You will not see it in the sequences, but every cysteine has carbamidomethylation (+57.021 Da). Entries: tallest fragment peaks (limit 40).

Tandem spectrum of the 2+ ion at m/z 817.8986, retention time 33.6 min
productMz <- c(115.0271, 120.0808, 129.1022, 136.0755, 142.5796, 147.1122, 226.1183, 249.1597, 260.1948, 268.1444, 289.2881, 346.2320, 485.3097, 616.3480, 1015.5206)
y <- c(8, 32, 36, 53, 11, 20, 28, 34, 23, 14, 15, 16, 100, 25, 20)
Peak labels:
m/z 147.1122: y1 +K
m/z 260.1948: y2 +I
m/z 485.3097: y4 +PQ
m/z 616.3480: y5 +M
m/z 1015.5206: y9
m/z 129.1022: y1-H2O
m/z 249.1597: a2
m/z 226.1183: PQ internal
m/z 136.0755: imm(Y)
Candidate sequences:
#1 IYDNNGNDLMPQIK	strong
PTMs: none
Mass error: +3.4 ppm
Explained intensity: 78%
Bond coverage: 5 of 13
Protein's organism: Anaerostipes caccae
Observed mass: 1633.783 Da

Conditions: The study covers Anaerostipes caccae and Pseudoramibacter alactolyticus. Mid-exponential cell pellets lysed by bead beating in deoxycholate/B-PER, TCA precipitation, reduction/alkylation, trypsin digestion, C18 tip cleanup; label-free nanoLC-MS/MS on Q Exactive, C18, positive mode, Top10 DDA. The sample: material: cells; time: mid-exponential phase. Cleaved with trypsin. Run on Q Exactive, fragmented with HCD.